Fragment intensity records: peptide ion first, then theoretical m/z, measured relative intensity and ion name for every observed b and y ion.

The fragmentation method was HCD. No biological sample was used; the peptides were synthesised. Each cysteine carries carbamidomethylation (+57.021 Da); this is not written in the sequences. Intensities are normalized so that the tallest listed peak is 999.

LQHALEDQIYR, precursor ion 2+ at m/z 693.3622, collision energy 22
175.119 30 y1
242.150 110 b2
338.182 30 y2
379.209 140 b3
450.246 110 b4
563.330 70 b5
572.791 999 y9 2+
579.325 70 y4
636.820 50 y10 2+
692.373 50 b6
807.400 50 b7
823.394 110 y6
935.458 20 b8
936.479 180 y7
1007.516 200 y8
1048.542 20 b9
1144.575 160 y9
1211.605 20 b10

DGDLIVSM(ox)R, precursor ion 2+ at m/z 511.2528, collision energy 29
173.056 120 b2
175.119 30 y1
288.083 879 b3
311.173 10 y5 2+
322.154 20 y2
367.715 10 y6 2+
401.167 380 b4
409.186 320 y3
508.255 999 y4
514.251 90 b5
613.319 20 b6
621.339 569 y5
734.423 120 y6
849.450 20 y7

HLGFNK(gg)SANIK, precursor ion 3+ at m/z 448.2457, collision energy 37
147.113 400 y1
251.150 999 b2
260.197 270 y2
308.172 230 b3
374.240 210 y3
445.277 360 y4
455.240 280 b4
532.309 879 y5
569.283 240 b5
774.447 60 y6

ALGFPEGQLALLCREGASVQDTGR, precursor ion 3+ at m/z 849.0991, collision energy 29
175.119 20 y1
185.128 130 b2
242.150 250 b3
333.188 130 y3
389.218 30 b4
576.274 10 y5
668.307 30 y12 2+
724.849 40 y13 2+
762.374 10 y7
781.391 50 y14 2+
816.910 100 y15 2+
873.452 80 y16 2+
890.433 10 y9
937.481 30 y17 2+
965.992 180 y18 2+
1030.513 90 y19 2+
1079.039 999 y20 2+
1152.574 30 y21 2+
1181.084 150 y22 2+

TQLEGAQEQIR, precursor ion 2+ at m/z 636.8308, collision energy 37
175.119 180 y1
230.114 999 b2
288.203 50 y2
343.198 110 b3
416.262 130 y3
545.304 90 y4
673.363 120 y5
744.400 80 y6
801.421 579 y7
930.464 420 y8
1043.548 529 y9

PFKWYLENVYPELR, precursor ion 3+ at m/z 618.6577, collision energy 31
175.119 60 y1
245.128 50 b2
257.653 140 y4 2+
288.203 220 y2
339.184 80 y5 2+
373.223 70 b3
417.246 40 y3
418.229 20 b6 2+
482.750 40 b7 2+
510.261 20 y8 2+
514.298 999 y4
539.771 90 b8 2+
559.303 40 b4
566.803 60 y9 2+
589.306 60 b9 2+
648.335 40 y10 2+
677.362 679 y5
722.366 50 b5
776.430 130 y6
805.422 40 y12 2+
835.450 50 b6
878.956 20 y13 2+
890.473 190 y7
964.493 70 b7
1019.516 80 y8
1078.536 80 b8
1132.600 20 y9
1177.604 60 b9
1295.663 20 y10

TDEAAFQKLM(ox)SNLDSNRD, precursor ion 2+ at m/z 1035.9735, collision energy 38
217.082 599 b2
290.146 80 y2
346.124 539 b3
404.189 80 y3
417.162 460 b4
488.199 280 b5
491.221 999 y4
606.248 200 y5
635.267 110 b6
654.814 50 y11 2+
719.332 120 y6
833.375 180 y7
834.383 30 b15 2+
920.407 430 y8
985.450 50 y17 2+
1067.442 130 y9
1180.526 110 y10
1308.621 80 y11
1436.680 30 y12

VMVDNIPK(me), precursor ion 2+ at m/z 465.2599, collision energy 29
161.128 20 y1
231.116 230 b2
258.181 370 y2
350.205 20 y6 2+
371.265 20 y3
415.726 20 y7 2+
485.308 180 y4
600.335 280 y5
699.404 999 y6
830.444 300 y7

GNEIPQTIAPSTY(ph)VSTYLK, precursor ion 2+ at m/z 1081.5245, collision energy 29
147.113 30 y1
172.072 160 b2
260.197 40 y2
301.114 789 b3
414.198 150 b4
524.308 20 y4
611.340 120 y5
619.789 40 y10 2+
639.310 10 b6
655.307 10 y11 2+
710.408 30 y6
740.357 80 b7
853.441 100 b8
874.929 689 y15 2+
924.479 70 b9
931.471 20 y16 2+
953.438 30 y7
1054.486 30 y8
1141.518 80 y9
1238.570 999 y10
1309.608 649 y11
1422.692 160 y12
1523.739 150 y13
1748.851 300 y15

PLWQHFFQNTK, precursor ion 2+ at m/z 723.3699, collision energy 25
147.113 100 y1
211.144 230 b2
248.160 100 y2
362.203 140 y3
397.223 310 b3
405.208 30 b6 2+
461.233 90 y7 2+
490.262 50 y4
525.282 220 b4
542.772 30 b8 2+
599.793 90 b9 2+
618.301 999 y9 2+
637.330 220 y5
650.317 160 b10 2+
662.341 180 b5
674.844 300 y10 2+
784.399 330 y6
809.409 170 b6
921.458 609 y7
956.478 90 b7
1049.516 240 y8
1084.536 170 b8
1198.579 110 b9
1235.596 270 y9
1299.627 50 b10

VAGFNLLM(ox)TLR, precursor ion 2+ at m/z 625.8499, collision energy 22
171.113 430 b2
175.119 280 y1
228.134 230 b3
288.203 100 y2
375.203 240 b4
389.251 260 y3
438.752 100 y7 2+
489.246 160 b5
512.286 140 y8 2+
536.286 539 y4
540.797 500 y9 2+
576.316 460 y10 2+
602.330 230 b6
649.370 999 y5
715.414 100 b7
762.454 410 y6
862.449 70 b8
876.497 769 y7
963.497 20 b9
1023.566 120 y8
1076.581 80 b10
1080.587 589 y9
1151.624 90 y10

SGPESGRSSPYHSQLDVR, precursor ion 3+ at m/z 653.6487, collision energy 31
145.061 20 b2
175.119 60 y1
242.114 20 b3
274.187 999 y2
389.214 20 y3
427.728 110 y7 2+
502.298 40 y4
557.786 20 y9 2+
621.779 130 b12 2+
630.357 70 y5
644.818 40 y11 2+
665.295 100 b13 2+
717.389 330 y6
729.324 50 b14 2+
751.379 40 y13 2+
785.866 40 b15 2+
794.895 90 y14 2+
843.379 599 b16 2+
845.375 80 b9
854.448 90 y7
859.416 70 y15 2+
907.943 60 y16 2+
1017.511 20 y8
1105.491 180 b11
1242.550 20 b12

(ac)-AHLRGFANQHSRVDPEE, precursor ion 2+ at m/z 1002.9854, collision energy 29
374.156 10 y3
520.299 10 b4
709.363 10 b12 2+
758.898 10 b13 2+
816.411 999 b14 2+
929.459 40 b16 2+

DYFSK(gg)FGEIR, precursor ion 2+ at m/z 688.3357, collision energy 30
175.119 150 y1
279.098 569 b2
288.203 270 y2
417.246 70 y3
426.166 170 b3
432.240 110 y6 2+
474.267 430 y4
475.756 190 y7 2+
513.198 40 b4
549.291 569 y8 2+
621.336 839 y5
630.822 70 y9 2+
755.336 40 b5
863.473 350 y6
902.404 30 b6
950.505 999 y7
1088.468 10 b8
1097.574 450 y8
1201.552 10 b9